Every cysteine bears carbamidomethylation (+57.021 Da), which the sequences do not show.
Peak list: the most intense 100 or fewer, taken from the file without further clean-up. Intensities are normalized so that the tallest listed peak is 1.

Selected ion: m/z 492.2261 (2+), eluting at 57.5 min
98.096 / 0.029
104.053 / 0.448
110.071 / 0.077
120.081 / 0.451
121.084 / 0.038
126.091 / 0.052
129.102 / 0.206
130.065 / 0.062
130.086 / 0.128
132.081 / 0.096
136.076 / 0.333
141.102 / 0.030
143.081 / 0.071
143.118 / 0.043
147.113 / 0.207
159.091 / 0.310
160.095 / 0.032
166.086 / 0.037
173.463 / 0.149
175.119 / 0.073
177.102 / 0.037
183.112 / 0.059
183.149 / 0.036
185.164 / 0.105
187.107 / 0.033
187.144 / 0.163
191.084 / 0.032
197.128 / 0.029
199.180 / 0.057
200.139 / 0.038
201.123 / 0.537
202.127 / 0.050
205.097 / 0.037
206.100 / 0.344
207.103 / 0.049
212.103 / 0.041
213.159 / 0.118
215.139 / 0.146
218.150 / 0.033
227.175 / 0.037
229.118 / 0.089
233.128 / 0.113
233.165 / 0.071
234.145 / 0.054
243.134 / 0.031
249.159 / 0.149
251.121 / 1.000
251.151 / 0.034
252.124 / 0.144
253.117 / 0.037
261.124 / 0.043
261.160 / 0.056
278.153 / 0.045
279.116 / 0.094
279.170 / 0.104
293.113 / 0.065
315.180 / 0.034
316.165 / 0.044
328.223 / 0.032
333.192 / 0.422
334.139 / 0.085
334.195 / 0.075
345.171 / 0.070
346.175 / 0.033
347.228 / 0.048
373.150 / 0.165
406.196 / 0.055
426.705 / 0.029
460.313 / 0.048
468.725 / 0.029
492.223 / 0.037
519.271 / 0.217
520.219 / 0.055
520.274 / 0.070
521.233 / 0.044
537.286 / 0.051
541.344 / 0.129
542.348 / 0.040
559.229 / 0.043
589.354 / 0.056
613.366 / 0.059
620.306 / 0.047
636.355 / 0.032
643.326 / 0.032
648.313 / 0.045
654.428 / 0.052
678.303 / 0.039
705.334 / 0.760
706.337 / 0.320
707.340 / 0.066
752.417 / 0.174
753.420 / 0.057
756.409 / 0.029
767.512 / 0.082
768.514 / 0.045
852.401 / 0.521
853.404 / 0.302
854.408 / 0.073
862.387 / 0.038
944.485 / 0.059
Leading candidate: MFGEWWK
Probability: 99%
Mods: none
Chemical formula: C49H62N10O10S
Error: +0.5 ppm
Share of listed intensity explained: 55%
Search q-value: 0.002
Annotated peaks: 147.113 (y1), 333.192 (y2), 519.271 (y3), 648.313 (y4), 705.334 (y5), 852.401 (y6), 426.705 (y6++), 279.116 (b2), 129.102 (y1-H2O), 130.086 (y1-NH3), 315.180 (y2-H2O), 316.165 (y2-NH3), 251.121 (a2), 492.223 (parent++), 177.102 (int(FG-CO)), 205.097 (int(FG)), 334.139 (int(FGE)), 373.150 (int(GEW)), 520.219 (int(FGEW)), 559.229 (int(GEWW)), 104.053 (immonium M), 120.081 (immonium F), 159.091 (immonium W), 121.084 (immonium F iso1), 160.095 (immonium W iso1), 252.124 (a2 iso1), 334.195 (y2 iso1), 520.274 (y3 iso1), 706.337 (y5 iso1), 707.340 (y5 iso2), 853.404 (y6 iso1), 854.408 (y6 iso2)

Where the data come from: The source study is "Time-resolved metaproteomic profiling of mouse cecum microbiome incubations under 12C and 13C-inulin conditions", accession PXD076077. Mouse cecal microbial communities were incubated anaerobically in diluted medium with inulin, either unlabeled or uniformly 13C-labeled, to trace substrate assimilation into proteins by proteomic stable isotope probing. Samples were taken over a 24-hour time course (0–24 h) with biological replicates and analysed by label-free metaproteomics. Protein digestion was performed with trypsin. The measurements used Orbitrap Fusion as the mass spectrometer and HCD for fragmentation.